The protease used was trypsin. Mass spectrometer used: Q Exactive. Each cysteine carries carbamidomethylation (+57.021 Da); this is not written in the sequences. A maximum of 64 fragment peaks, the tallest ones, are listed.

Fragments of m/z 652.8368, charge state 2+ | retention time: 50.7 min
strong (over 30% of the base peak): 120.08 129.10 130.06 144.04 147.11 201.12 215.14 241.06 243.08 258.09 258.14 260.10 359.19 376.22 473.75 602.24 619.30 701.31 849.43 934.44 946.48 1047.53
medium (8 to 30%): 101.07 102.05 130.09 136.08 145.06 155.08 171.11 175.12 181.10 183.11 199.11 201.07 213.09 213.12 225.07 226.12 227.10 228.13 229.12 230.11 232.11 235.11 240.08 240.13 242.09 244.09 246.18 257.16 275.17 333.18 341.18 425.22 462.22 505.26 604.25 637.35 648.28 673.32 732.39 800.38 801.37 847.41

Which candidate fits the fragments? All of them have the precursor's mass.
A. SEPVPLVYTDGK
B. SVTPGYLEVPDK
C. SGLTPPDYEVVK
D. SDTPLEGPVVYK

C - SGLTPPDYEVVK. Matches (b and y ions) = 1 for A, 4 for B, 11 for C and 1 for D.

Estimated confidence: firm
Peak assignments: 102.05 Imm-E, 129.10 y1-H2O, 130.09 y1-NH3, 136.08 Imm-Y, 145.06 b2, 147.11 y1, 240.13 b3-H2O, 246.18 y2, 258.14 b3, 341.18 b4-H2O, 359.19 b4, 425.22 y7 2+, 473.75 y8 2+, 602.24 internal PPDYE, 637.35 y5, 701.31 internal PPDYEV, 849.43 y7, 946.48 y8, 1047.53 y9